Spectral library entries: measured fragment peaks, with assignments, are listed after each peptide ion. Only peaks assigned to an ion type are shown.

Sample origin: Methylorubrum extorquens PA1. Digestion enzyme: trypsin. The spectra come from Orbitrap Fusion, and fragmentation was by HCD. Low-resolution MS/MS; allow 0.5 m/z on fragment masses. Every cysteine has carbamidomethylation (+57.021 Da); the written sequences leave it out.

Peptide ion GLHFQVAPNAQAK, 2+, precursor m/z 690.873
110.19 18 H immonium
129.14 28 y1-H2O
147.22 17 y1
218.34 20 y2
290.04 40 b3-H2O
308.11 100 b3
427.35 10 a4
455.33 16 b4
463.91 19 y9(2+)
583.31 48 b5
605.76 86 y11(2+)
628.59 52 y6
629.44 11 y6 iso1
699.39 51 y7
753.38 17 b7
798.29 70 y8
926.60 13 y9
1073.61 61 y10
1163.61 12 b11
1217.55 12 b12-NH3
Confidence in the match: 99%

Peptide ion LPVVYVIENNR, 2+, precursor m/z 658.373
136.15 3 Y immonium
175.16 2 y1
183.22 28 a2
211.15 36 b2
289.12 5 y2
292.28 2 b3-H2O
310.18 39 b3
381.19 23 a4
386.14 2 y3-NH3
391.33 2 b4-H2O
403.22 14 y3
409.21 20 b4
410.21 2 b4 iso1
532.33 14 y4
572.41 5 b5
602.05 24 y10(2+)
645.39 50 y5
646.40 8 y5 iso1
671.47 6 b6
744.47 44 y6
745.43 10 y6 iso1
907.53 100 y7
908.65 26 y7 iso1
1006.54 68 y8
1007.64 24 y8 iso1
1105.65 28 y9
1106.65 13 y9 iso1
1202.80 9 y10
Confidence in the match: 99%

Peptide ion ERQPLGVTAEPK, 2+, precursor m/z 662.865
129.25 15 y1-H2O
147.17 11 y1
226.20 18 y2-H2O
244.17 100 y2
269.25 3 b2-NH3
373.20 6 y3
414.22 4 b3
545.39 8 y5
598.37 16 y11(2+)
624.43 5 b5
654.10 47 parent-H2O(2+)
752.51 4 a7
780.48 12 b7
781.60 5 b7 iso1
797.45 29 y8-NH3
881.59 5 b8
952.59 19 b9
953.51 8 b9 iso1
1063.66 5 b10-H2O
1064.53 6 b10-NH3
1081.63 86 b10
1082.55 30 b10 iso1
Confidence in the match: 99%